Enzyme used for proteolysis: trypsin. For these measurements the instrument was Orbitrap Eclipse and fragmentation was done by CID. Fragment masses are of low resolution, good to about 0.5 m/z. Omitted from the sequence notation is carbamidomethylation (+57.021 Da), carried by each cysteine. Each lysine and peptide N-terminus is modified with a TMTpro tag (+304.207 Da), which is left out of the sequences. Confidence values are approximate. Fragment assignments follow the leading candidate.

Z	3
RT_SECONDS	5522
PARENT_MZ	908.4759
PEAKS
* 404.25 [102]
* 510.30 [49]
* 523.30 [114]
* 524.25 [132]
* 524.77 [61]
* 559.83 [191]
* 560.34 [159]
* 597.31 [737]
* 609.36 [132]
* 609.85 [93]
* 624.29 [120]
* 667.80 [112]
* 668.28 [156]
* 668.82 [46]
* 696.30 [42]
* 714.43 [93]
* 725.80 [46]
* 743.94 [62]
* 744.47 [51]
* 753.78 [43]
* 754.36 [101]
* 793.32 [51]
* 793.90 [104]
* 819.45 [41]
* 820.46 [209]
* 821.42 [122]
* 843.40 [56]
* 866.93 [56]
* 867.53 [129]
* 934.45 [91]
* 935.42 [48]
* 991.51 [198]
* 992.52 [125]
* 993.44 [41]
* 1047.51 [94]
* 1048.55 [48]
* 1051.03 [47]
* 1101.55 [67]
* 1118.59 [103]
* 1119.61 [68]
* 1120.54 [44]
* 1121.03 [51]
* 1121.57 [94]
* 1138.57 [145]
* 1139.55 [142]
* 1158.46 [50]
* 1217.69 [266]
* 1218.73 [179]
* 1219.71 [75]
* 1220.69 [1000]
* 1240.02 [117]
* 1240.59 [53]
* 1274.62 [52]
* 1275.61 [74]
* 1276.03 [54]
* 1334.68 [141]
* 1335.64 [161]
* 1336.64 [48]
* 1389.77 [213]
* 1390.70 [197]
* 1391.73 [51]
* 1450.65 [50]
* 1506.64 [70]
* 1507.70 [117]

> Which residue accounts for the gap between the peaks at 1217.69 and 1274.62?
The gap comes to 56.93. The residue that fits is glycine (G), residue mass 57.02.

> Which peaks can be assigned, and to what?
523.30 (y5+), 624.29 (y6+), 820.46 (y8+), 934.45 (y9+), 991.51 (y10+), 1138.57 (y11+), 1334.68 (y13+), 668.28 (y13++), 1506.64 (y15+), 754.36 (y15++), 404.25 (b1+), 714.43 (b5+), 843.40 (b6+), 1047.51 (b8+), 1118.59 (b9+), 559.83 (b9++), 1217.69 (b10+), 609.36 (b10++), 1274.62 (b11+), 1389.77 (b12+), 743.94 (b13++), 793.90 (b14++), 866.93 (b15++), 1240.02 (b23++), 1121.57 (y11-NH3+), 1220.69 (y12-NH3+), 597.31 (b4-H2O+), 821.42 (y8+ isotope), 935.42 (y9+ isotope), 992.52 (y10+ isotope), 1048.55 (b8+ isotope), 1119.61 (b9+ isotope), 1218.73 (b10+ isotope), 1390.70 (b12+ isotope)

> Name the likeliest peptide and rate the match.
VGPGVEGFAVGDPVFGNPVTGGYAR
Confidence: 0.99

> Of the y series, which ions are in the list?
y5, y6, y8, y9, y10, y11, y13 and y15.

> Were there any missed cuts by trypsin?
There are none.